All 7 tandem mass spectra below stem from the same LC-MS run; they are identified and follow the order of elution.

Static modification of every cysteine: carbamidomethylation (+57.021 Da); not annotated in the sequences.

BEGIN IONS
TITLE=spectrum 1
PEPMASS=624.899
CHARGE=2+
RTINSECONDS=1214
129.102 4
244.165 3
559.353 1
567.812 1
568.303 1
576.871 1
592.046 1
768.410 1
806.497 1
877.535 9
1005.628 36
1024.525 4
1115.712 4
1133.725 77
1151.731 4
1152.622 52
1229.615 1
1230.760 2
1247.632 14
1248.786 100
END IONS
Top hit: KPRKPAGAAKKP 90%
Formula: C56H101N19O13
Calculated mass: 1247.7826 Da
Share of listed intensity explained: 72%
Bond coverage: 4 of 11
Taxon: Homo sapiens
Residues the ladder does not order: K1-A8
Interpreted peaks: y(2) at 244.165 | b(8) at 806.497 | b(9) at 877.535 | b(10) at 1005.628 | b(11) at 1133.725 | b(11)-H2O at 1115.712 | precursor at 1248.786

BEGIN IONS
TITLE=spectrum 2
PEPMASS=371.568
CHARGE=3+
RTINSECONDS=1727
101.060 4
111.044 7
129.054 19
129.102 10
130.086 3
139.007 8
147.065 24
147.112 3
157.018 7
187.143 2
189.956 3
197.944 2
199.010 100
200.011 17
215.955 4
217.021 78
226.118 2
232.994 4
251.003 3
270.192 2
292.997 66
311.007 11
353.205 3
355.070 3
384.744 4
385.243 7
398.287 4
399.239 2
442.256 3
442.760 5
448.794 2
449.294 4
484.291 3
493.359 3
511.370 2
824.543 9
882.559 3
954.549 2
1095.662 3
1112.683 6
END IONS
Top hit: RLKLNNLNK 90%
Formula: C48H89N17O13
Calculated mass: 1111.6826 Da
Share of listed intensity explained: 8%
Bond coverage: 4 of 8
Taxon: Homo sapiens
Residues the ladder does not order: R1-L2, N5-N8
Interpreted peaks: y(1) at 147.112 | b(2) at 270.192 | b(3) at 398.287 | b(4) at 511.370 | y(1)-H2O at 129.102 | y(1)-NH3 at 130.086 | b(4)-H2O at 493.359 | precursor at 1112.683

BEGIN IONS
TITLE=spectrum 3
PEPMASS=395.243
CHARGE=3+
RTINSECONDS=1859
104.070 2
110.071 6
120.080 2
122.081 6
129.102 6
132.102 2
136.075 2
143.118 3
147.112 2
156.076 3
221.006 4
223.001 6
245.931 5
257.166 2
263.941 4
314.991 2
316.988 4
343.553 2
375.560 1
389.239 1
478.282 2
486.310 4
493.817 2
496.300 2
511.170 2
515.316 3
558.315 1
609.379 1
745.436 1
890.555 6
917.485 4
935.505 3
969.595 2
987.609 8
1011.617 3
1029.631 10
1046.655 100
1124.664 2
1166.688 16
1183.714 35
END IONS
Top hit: RLSRIVFRH 90%
Formula: C53H90N20O11
Calculated mass: 1182.7098 Da
Share of listed intensity explained: 21%
Bond coverage: 3 of 8
Taxon: Homo sapiens
Residues the ladder does not order: R1-R4, V6-R8
Interpreted peaks: y(1) at 156.076 | y(4) at 558.315 | b(4)(2+) at 257.166 | b(4)-NH3 at 496.300 | b(5)-NH3 at 609.379 | b(8)-NH3 at 1011.617 | precursor-H2O(3+) at 389.239 | precursor at 1183.714 | imm H at 110.071 | imm F at 120.080

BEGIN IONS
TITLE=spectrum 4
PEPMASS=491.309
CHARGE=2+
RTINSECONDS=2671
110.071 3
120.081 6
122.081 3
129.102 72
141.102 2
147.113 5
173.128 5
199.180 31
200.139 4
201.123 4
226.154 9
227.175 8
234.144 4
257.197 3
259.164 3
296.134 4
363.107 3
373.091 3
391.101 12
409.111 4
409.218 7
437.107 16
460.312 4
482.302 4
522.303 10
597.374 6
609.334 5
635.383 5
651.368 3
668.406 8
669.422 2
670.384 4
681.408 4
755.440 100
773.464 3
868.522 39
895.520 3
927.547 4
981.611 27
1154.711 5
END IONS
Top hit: LLSAHLLSK 99%
Formula: C45H80N12O12
Calculated mass: 980.6019 Da
Share of listed intensity explained: 77%
Bond coverage: 8 of 8
Taxon: Homo sapiens
Residues the ladder does not order: none
Interpreted peaks: y(1) at 147.113 | y(2) at 234.144 | y(4) at 460.312 | y(5) at 597.374 | y(6) at 668.406 | y(7) at 755.440 | y(8) at 868.522 | b(2) at 227.175 | b(5) at 522.303 | b(6) at 635.383 | y(1)-H2O at 129.102 | a(2) at 199.180 | precursor-H2O(2+) at 482.302 | precursor at 981.611 | internal LS-CO at 173.128 | internal LS at 201.123 | internal SAH at 296.134 | internal LSAH at 409.218 | imm H at 110.071

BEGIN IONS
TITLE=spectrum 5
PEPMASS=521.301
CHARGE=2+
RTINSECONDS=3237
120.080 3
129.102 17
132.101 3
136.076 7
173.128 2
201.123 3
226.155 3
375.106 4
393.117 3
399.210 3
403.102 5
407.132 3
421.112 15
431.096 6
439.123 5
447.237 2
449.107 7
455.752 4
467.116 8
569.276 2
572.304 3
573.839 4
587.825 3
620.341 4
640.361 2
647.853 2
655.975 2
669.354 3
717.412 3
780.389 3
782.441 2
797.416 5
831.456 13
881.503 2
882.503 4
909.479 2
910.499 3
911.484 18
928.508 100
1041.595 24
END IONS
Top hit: IPNEKSLQL 98%
Formula: C46H80N12O15
Calculated mass: 1040.5866 Da
Share of listed intensity explained: 60%
Bond coverage: 6 of 8
Taxon: Homo sapiens
Residues the ladder does not order: E4-S6
Interpreted peaks: y(1) at 132.101 | y(6) at 717.412 | y(7) at 831.456 | y(8) at 928.508 | b(6) at 669.354 | b(7) at 782.441 | b(8) at 910.499 | b(8)(2+) at 455.752 | y(8)-NH3 at 911.484 | b(8)-NH3(2+) at 447.237 | a(8) at 882.503 | precursor at 1041.595 | internal SL-CO at 173.128 | internal SL at 201.123

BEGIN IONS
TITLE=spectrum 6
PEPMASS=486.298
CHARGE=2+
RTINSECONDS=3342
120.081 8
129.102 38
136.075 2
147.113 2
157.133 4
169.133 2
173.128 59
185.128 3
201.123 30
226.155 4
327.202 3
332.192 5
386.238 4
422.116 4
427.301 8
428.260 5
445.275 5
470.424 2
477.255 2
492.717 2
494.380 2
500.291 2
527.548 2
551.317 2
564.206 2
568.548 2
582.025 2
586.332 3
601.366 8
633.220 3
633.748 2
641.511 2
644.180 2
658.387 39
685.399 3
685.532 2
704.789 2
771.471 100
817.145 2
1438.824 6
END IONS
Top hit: TVLGGVLGQK 99%
Formula: C43H78N12O13
Calculated mass: 970.5811 Da
Share of listed intensity explained: 77%
Bond coverage: 6 of 9
Taxon: Homo sapiens
Residues the ladder does not order: T1-V2, G5-V6, G8-Q9
Interpreted peaks: y(1) at 147.113 | y(3) at 332.192 | y(4) at 445.275 | y(6) at 601.366 | y(7) at 658.387 | y(8) at 771.471 | y(8)(2+) at 386.238 | b(2) at 201.123 | y(1)-H2O at 129.102 | a(2) at 173.128 | internal VLGG at 327.202

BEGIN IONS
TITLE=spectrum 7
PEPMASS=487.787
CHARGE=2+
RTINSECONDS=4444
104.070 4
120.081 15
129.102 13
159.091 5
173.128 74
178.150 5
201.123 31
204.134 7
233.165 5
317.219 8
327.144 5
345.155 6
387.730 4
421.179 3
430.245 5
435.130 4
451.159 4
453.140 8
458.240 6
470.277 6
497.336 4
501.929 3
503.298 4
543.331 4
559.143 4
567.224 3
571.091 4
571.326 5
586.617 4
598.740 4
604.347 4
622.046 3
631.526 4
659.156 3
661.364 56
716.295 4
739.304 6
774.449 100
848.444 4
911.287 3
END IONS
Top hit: SLLGTWIGK 99%
Formula: C46H75N11O12
Calculated mass: 973.5597 Da
Share of listed intensity explained: 72%
Bond coverage: 6 of 8
Taxon: Homo sapiens
Residues the ladder does not order: S1-L2, G8-K9
Interpreted peaks: y(2) at 204.134 | y(3) at 317.219 | y(4) at 503.298 | y(5) at 604.347 | y(6) at 661.364 | y(7) at 774.449 | y(7)(2+) at 387.730 | b(2) at 201.123 | y(1)-H2O at 129.102 | a(2) at 173.128 | internal GTW-H2O at 327.144 | internal GTW at 345.155 | internal LGTW at 458.240 | imm W at 159.091

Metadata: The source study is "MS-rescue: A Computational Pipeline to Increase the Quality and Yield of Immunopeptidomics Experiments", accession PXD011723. In terms of species, the sample is from Homo sapiens. Conditions of this sample: strain: Jurkat; material: cells; health: T-cell acute lymphoblastic leukemia; treatment: lysis with Triton X-100; dose: 0.113% (w/v); detergent concentration: high relative to critical micelle concentration; extract: HLA class I immunoprecipitation (W6/32); fraction: pooled even fractions. No protease step here; the peptides were measured undigested. Analysis was carried out on Orbitrap Fusion Lumos.